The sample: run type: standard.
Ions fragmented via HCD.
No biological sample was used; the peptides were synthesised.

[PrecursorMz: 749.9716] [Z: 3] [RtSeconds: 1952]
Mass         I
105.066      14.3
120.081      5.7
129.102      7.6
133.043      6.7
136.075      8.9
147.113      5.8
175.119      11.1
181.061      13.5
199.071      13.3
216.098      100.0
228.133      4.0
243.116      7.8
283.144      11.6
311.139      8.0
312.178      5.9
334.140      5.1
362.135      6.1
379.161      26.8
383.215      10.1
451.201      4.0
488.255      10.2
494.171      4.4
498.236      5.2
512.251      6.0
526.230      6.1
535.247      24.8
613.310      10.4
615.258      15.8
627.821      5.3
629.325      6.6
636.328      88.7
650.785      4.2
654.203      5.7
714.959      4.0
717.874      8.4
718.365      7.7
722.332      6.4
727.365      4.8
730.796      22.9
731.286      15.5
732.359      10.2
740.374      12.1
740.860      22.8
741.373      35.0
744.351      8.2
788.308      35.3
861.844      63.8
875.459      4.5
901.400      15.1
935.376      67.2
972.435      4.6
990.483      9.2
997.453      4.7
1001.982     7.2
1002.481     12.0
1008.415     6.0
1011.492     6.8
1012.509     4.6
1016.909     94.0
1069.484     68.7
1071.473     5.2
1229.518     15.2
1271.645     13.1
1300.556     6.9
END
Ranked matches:
1) SQYFFDC[+57.0215]AC[+57.0215]PAC[+57.0215]QTEAHR (almost certain, 99%)
Modified residues: carbamidomethylation on C7, carbamidomethylation on C9 and carbamidomethylation on C12
Elemental formula: C94H134N28O31S3
Precursor mass error: -0.1 ppm
Precursor neutral mass: 2246.893 Da
Order not shown by the fragments: S1-Q2, T14-E15
Peak identities:
y1 +R: 175.119
y2 +H: 312.178
y3 +A: 383.215
y5 +TE: 613.310
y6 +Q: 741.373
y7 +C[+57.0215]: 901.400
y7²⁺: 451.201
y8 +A: 972.435
y9 +P: 1069.484
y9²⁺: 535.247
y10 +C[+57.0215]: 1229.518
y10²⁺: 615.258
y11 +A: 1300.556
y11²⁺: 650.785
y12²⁺ +C[+57.0215]: 730.796
y13²⁺ +D: 788.308
y14²⁺ +F: 861.844
y15²⁺ +F: 935.376
y16²⁺ +Y: 1016.909
b2 +SQ: 216.098
b3 +Y: 379.161
b4 +F: 526.230
b2-NH3: 199.071
b3-NH3: 362.135
a4: 498.236
internal YF-CO: 283.144
internal YF: 311.139
internal FDC[+57.0215]A: 494.171
F immonium: 120.081
C(cam) immonium: 133.043
Y immonium: 136.075